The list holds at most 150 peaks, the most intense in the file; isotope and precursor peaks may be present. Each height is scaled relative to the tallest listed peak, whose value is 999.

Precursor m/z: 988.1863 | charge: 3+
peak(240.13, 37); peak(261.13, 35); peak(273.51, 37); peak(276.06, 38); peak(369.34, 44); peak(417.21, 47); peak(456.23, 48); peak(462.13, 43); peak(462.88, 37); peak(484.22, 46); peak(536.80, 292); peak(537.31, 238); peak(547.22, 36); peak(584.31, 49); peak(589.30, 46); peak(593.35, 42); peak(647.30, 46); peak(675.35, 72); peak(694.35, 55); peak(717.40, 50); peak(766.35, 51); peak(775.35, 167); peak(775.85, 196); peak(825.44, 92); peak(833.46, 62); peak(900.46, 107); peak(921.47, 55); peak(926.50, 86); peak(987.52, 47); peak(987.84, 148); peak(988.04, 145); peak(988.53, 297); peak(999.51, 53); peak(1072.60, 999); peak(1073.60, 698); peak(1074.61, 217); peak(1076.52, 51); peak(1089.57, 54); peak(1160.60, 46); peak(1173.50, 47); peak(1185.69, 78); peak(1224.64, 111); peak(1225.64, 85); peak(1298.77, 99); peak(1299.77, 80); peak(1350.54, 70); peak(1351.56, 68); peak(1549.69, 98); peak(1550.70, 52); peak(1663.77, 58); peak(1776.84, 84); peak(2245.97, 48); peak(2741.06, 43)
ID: AKVYEGSILEADC(+57.02)DILIPAASEKQLTK
ID confidence: 60%
Runners-up: something else, 40%
Measured neutral mass: 2961.537 Da
Fragment matches: 833.46 is y7+, 1072.60 is y10+, 536.80 is y10++, 1185.69 is y11+, 593.35 is y11++, 1298.77 is y12+, 240.13 is PAA internal, 276.06 is DC(+57.02) internal, 462.13 is ADC(+57.02)D internal, 584.31 is PAASEK internal, 537.31 is y10++ isotope, 1073.60 is y10+ isotope, 1074.61 is y10+ 2nd isotope, 1299.77 is y12+ isotope

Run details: The study's record names Homo sapiens and Mus musculus. Proteins were digested with trypsin. For these measurements the instrument was Q Exactive.